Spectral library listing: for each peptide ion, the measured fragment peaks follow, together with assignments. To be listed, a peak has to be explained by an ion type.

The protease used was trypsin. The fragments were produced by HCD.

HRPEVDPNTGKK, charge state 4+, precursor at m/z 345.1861
110.071; 6 = imm. H
129.102; 38 = y1-H2O
130.086; 25 = y1-NH3
147.113; 100 = y1
186.123; 9 = int. GK
199.106; 4 = int. PE-CO
212.101; 3 = int. PN
215.103; 3 = int. VD
227.103; 5 = int. PE
260.635; 13 = b4^2
277.142; 11 = b2-NH3
294.167; 11 = b2
310.173; 10 = b5^2
332.227; 9 = y3
358.674; 4 = b6-H2O^2
367.684; 88 = b6^2
416.216; 5 = b7^2
433.277; 13 = y4
520.264; 11 = b4
530.299; 3 = y5-NH3
619.326; 5 = b5
734.360; 19 = b6
P(correct): 0.99